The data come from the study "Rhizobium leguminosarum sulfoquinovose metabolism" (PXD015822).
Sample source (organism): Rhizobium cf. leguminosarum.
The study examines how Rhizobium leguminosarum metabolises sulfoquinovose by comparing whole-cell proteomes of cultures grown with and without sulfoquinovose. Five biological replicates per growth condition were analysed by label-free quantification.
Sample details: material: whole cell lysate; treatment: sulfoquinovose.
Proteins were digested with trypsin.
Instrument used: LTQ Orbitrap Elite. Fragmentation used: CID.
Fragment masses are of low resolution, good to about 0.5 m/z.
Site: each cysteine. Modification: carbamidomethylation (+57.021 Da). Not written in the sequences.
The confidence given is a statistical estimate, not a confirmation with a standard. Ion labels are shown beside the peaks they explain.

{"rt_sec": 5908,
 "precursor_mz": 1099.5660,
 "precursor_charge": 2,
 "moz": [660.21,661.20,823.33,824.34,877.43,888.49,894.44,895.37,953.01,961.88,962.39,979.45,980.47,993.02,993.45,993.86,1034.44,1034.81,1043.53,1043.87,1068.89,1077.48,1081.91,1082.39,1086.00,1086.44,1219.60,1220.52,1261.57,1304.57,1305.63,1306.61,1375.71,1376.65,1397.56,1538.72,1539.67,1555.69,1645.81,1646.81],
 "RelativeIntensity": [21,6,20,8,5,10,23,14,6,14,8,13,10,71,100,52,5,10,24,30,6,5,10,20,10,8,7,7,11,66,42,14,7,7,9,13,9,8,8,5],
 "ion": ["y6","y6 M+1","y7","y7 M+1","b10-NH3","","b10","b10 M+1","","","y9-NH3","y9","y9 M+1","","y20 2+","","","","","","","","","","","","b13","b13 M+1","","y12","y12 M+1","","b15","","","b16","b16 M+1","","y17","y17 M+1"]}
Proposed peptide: NVPELGGGGLPDIGVYPVMGTR
Match probability: 90%
Theoretical neutral mass: 2197.1201 Da
Precursor error: -1.2 ppm
Intensity explained: 54%
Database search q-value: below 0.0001
Stretches of unproven order: N1-V2, P3-L5, G6-L10, P11-I13, G14-V15, P17-R22